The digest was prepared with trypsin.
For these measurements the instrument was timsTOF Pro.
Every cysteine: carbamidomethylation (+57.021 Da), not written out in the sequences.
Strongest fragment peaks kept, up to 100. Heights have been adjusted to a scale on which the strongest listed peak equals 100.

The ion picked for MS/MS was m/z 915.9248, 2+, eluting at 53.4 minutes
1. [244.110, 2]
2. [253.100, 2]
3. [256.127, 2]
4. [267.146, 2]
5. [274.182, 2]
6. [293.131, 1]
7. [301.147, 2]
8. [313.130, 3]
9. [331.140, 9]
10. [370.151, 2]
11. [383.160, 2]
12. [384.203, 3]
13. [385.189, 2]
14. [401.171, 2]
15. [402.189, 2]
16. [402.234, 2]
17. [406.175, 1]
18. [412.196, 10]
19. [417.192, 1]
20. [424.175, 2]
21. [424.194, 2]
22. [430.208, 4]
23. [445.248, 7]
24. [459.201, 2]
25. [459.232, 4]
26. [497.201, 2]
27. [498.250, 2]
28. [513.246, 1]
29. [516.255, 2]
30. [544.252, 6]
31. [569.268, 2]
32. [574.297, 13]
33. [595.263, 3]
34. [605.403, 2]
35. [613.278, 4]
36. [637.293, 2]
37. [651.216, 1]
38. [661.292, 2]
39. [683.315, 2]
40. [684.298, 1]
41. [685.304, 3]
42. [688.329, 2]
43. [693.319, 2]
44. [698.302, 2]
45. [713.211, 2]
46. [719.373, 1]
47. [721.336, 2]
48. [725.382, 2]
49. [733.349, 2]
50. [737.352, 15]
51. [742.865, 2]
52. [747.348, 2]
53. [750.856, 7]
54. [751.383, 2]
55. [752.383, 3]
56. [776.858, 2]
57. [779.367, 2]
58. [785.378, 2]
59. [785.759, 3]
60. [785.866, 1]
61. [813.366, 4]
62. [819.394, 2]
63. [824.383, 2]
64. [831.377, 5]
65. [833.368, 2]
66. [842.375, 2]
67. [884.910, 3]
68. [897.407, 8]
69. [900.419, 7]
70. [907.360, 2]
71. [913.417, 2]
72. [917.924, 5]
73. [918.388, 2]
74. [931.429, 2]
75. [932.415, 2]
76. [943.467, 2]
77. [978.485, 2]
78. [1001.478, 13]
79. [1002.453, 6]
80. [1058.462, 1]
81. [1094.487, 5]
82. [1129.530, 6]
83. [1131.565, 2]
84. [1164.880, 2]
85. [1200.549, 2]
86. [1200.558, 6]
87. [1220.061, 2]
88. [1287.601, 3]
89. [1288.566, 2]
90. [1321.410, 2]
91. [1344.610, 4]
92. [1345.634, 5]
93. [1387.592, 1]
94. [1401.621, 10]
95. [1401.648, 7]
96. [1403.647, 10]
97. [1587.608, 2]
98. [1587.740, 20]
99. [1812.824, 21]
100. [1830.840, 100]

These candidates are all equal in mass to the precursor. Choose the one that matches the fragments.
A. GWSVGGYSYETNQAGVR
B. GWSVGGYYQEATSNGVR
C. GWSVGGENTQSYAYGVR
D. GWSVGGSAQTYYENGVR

D
Matching the b and y ions to the spectrum gives 10 for A, 11 for B, 11 for C and 19 for D.

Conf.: 99%
Labelled peaks:
244.11  b2
274.18  y2
313.13  b3-H2O
331.14  b3
412.20  b4-H2O
430.21  b4
445.25  y4
516.26  a6
544.25  b6
574.30  y5
613.28  b7-H2O
684.30  b8-H2O
737.35  y6
750.86  y14++
785.38  y15-H2O++
785.87  y15-NH3++
813.37  b9-NH3
900.42  y7
913.42  b10-H2O
931.43  b10
1001.48  y8
1094.49  b11
1129.53  y9
1200.56  y10
1287.60  y11
1344.61  y12
1401.65  y13
1587.74  y15
1830.84  parent